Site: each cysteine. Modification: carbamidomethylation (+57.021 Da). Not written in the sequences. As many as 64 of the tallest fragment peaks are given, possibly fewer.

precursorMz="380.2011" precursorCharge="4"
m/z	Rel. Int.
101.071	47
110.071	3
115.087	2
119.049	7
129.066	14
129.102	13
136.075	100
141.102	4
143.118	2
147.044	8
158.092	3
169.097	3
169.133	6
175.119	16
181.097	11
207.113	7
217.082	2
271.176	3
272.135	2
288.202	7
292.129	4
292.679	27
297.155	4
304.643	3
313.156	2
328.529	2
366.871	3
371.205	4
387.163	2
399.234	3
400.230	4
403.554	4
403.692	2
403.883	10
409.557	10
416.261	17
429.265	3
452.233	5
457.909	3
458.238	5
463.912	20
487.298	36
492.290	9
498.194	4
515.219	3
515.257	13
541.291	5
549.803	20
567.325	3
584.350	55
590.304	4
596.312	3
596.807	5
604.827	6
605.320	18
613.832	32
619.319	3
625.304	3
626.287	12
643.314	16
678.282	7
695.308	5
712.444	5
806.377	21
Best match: GAYQDRDKPAQIR
Posterior probability: 0.99
Molecular formula: C64H104N22O21; Theoretical neutral mass: 1516.7746 Da; Precursor mass error: +0.4 ppm; Intensity explained: 73%; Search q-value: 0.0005; Neutral mass: 1516.775 Da; Order not shown by the fragments: G1-A2, R6-D7
Peak labels:
| m/z | ion |
|---|---|
| 136.075 | Imm-Y |
| 584.350 | y5 |
| 101.071 | a2 |
| 487.298 | y4 |
| 613.832 | y10++ |
| 292.679 | y5++ |
| 463.912 | y11+++ |
| 549.803 | y9++ |
| 605.320 | y10-NH3++ |
| 416.261 | y3 |
| 175.119 | y1 |
| 129.066 | b2 |
| 515.257 | DRDK internal |
| 409.557 | y10+++ |
| 492.290 | y8++ |
| 288.202 | y2 |
| 604.827 | y10-H2O++ |
| 541.291 | y9-NH3++ |
| 712.444 | y6 |
| 400.230 | RDK internal |
| 141.102 | PA-CO internal |
| 292.129 | b3 |
| 297.155 | PAQ internal |
| 567.325 | y5-NH3 |
| 169.097 | PA internal |
| 515.219 | QDRD internal |
| 271.176 | y2-NH3 |
| 399.234 | y3-NH3 |
| 158.092 | y1-NH3 |
| 366.871 | y9+++ |
| 328.529 | y8+++ |
| 387.163 | DRD internal |
| 272.135 | DR internal |

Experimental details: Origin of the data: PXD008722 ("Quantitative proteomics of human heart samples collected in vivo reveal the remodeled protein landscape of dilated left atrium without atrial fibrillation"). Species of origin: Homo sapiens. The digesting enzyme was trypsin. Instrument: Q Exactive (fragmentation by HCD).